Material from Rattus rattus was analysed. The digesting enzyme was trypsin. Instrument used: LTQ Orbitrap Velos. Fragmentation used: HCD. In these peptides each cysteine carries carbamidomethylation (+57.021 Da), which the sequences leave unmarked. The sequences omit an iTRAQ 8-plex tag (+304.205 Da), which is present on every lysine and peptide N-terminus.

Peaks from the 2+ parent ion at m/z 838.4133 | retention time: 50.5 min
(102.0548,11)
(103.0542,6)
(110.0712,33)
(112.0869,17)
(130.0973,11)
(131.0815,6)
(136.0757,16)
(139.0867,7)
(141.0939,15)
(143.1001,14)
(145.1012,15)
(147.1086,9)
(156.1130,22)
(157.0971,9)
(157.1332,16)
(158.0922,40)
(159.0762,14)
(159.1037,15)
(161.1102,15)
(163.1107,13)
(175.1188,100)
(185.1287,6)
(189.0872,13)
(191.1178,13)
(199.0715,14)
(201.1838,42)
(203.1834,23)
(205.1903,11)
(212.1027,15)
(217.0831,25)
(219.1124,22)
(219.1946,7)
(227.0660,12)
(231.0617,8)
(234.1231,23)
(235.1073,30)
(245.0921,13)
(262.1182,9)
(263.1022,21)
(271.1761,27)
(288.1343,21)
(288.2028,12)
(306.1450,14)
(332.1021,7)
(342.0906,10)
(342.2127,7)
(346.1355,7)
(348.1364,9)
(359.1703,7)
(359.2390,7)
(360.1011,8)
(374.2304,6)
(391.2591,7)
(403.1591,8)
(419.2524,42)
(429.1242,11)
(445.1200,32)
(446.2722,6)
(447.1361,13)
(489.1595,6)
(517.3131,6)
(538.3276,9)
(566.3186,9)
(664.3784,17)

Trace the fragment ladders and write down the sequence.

The precursor, m/z 838.4133 with charge state 2+, has neutral mass 1674.812 Da.

y ions, from the C-terminus, starting at water plus a proton (19.018):
y1 175.1188: +156.1010 = R
y2 288.2028: +113.0840 = L/I
y3 359.2390: +71.0362 = A
y4 446.2722: +87.0332 = S
y5 517.3131: +71.0409 = A
y6 664.3784: +147.0653 = F
From the last y ion to the intact peptide (MH+): 1011.44 = a stretch of undetermined residues

The b series goes from the N-terminus, and its starting value is a proton (1.007):
b1 419.2524: +418.2451 = N with the terminal +304.21
b2 566.3186: +147.0662 = F

From b 566.3186, y 664.3784 and the neutral mass: 446.13 = a stretch of undetermined residues

Result: NF<446.13>FASALR, incomplete where a mass is shown. Mass does not tell L from I, so L stands for either.

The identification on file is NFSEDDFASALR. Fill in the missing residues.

SEDD accounts for the 446.13 gap (calc. 446.129).
Calculated mass 1674.816 Da; observed 1674.812 Da.

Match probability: 99%
Fragment assignments: 102.0548 = imm E, 112.0869 = imm R-NH3, 158.0922 = y(1)-NH3, 175.1188 = y(1), 271.1761 = y(2)-NH3, 288.1343 = internal FAS-H2O, 288.2028 = y(2), 306.1450 = internal FAS, 342.0906 = internal EDD-H2O, 342.2127 = y(3)-NH3, 359.2390 = y(3), 360.1011 = internal EDD, 391.2591 = a(1), 419.2524 = b(1), 446.2722 = y(4), 447.1361 = internal SEDD, 517.3131 = y(5), 538.3276 = a(2), 566.3186 = b(2), 664.3784 = y(6)